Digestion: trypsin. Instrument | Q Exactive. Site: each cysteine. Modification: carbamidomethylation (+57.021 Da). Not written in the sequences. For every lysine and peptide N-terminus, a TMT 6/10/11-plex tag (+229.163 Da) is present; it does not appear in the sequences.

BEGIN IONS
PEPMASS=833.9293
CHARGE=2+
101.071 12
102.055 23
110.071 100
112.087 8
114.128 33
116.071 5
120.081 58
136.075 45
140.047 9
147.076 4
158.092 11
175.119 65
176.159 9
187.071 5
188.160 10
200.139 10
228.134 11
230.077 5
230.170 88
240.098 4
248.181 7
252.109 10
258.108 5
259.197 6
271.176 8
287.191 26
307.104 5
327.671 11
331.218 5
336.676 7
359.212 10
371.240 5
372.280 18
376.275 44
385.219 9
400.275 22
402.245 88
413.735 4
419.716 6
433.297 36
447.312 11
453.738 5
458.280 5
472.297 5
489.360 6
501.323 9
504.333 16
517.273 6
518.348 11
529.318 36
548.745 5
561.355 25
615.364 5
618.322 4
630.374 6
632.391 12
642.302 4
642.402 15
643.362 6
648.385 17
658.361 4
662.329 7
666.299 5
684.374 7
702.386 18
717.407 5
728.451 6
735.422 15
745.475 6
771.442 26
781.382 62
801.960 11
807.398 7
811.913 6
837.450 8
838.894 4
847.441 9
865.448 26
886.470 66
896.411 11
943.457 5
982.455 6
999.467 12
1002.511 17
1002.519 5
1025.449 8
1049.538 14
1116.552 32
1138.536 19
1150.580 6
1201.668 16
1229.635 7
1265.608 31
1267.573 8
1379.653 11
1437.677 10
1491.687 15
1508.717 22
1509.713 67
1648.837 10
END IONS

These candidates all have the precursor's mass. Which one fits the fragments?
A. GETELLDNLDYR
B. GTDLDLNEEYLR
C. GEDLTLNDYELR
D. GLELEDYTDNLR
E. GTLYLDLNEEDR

The answer is D.

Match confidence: secure
Ions assigned:
mz,ion
175.119,y1
402.245,y3
517.273,y4
618.322,y5
781.382,y6
896.411,y7
1025.449,y8
1138.536,y9
1267.573,y10
287.191,b1
400.275,b2
529.318,b3
642.402,b4
771.442,b5
886.470,b6
1049.538,b7
1150.580,b8
1265.608,b9
1379.653,b10
158.092,y1-NH3
271.176,y2-NH3
385.219,y3-NH3
259.197,a1
372.280,a2
501.323,a3
102.055,imm(E)
112.087,imm(R-NH3)
136.075,imm(Y)
230.170,cleaved tag